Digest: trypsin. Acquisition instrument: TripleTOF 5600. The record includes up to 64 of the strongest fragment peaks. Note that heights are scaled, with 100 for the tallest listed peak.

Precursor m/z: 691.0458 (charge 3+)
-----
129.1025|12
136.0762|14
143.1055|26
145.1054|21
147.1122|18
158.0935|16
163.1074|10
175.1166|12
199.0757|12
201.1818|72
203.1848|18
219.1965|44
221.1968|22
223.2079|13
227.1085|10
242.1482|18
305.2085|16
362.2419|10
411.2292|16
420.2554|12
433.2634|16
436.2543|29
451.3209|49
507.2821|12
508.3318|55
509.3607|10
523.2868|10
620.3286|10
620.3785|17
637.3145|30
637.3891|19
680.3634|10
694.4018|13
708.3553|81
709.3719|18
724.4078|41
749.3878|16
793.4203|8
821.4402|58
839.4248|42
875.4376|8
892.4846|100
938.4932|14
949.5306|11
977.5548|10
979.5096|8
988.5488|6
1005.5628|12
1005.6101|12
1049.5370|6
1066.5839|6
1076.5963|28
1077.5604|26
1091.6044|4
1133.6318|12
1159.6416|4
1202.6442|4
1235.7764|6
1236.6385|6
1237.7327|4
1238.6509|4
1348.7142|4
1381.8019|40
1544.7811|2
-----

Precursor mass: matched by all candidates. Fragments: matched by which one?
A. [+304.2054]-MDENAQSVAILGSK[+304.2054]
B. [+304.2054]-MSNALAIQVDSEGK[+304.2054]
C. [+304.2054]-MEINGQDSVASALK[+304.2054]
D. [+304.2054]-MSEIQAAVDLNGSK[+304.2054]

B fits best. The b and y ions that match come to 2 for A, 14 for B, 2 for C and 3 for D.

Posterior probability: 99%
Annotated peaks:
242.15: internal IQ
305.21: intact tag
436.25: b1+
451.32: y1+
508.33: y2+
523.29: b2+
637.39: y3+
680.36: a4+
708.36: b4+
724.41: y4+
821.44: b5+
839.42: y5+
892.48: b6+
938.49: y6+
988.55: b7-NH3+
1005.56: b7+
1049.54: y7-NH3+
1066.58: y7+
1133.63: b8+